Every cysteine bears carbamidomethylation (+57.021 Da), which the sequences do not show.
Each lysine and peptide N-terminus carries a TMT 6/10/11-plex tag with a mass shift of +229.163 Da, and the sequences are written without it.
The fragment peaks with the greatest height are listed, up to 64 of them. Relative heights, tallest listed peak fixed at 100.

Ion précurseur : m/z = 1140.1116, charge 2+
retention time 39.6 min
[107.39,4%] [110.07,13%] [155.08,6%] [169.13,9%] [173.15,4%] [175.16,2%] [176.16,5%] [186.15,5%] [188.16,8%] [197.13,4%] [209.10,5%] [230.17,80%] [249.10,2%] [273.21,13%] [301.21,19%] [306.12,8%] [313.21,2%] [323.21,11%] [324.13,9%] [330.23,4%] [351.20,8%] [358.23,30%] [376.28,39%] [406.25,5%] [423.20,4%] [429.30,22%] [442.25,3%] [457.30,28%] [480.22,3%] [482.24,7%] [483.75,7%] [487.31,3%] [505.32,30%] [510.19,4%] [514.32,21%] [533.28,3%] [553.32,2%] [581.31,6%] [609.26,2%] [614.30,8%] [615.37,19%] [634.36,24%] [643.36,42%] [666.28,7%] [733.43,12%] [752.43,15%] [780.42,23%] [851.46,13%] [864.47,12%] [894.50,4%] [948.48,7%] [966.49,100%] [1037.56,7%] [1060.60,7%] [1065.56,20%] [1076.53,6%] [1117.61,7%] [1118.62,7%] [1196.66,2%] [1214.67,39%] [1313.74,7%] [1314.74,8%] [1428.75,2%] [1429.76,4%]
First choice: AGVGEHADVPGPVMVEEK
Confidence in the match: 99%
Lower-ranked matches: -
Mods: only the fixed ones; Calculated mass: 2278.2033 Da; Precursor error: +2.3 ppm; Intensity explained: 88%; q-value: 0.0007; Measured neutral mass: 2278.209 Da
Peak labels: 376.28 [y1], 505.32 [y2], 634.36 [y3], 733.43 [y4], 864.47 [y5], 1060.60 [y7], 1117.61 [y8], 1214.67 [y9], 1313.74 [y10], 1428.75 [y11], 301.21 [b1], 358.23 [b2], 457.30 [b3], 514.32 [b4], 643.36 [b5], 780.42 [b6], 851.46 [b7], 966.49 [b8], 1065.56 [b9], 533.28 [b9++], 487.31 [y2-H2O], 1196.66 [y9-H2O], 948.48 [b8-H2O], 273.21 [a1], 330.23 [a2], 429.30 [a3], 615.37 [a5], 752.43 [a6], 1037.56 [a9], 155.08 [internal-PG], 169.13 [internal-VP-CO], 197.13 [internal-VP], 209.10 [internal-HA], 306.12 [internal-GEH-H2O], 324.13 [internal-GEH], 351.20 [internal-VPGP], 423.20 [internal-VGEH], 482.24 [internal-PGPVM], 581.31 [internal-PGPVMV], 110.07 [immonium H], 230.17 [whole tag], 1118.62 [y8 isotope], 1314.74 [y10 isotope]

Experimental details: The sample is from Mus musculus. Enzymatic digestion was performed using trypsin. Instrument: Q Exactive; fragmentation: HCD.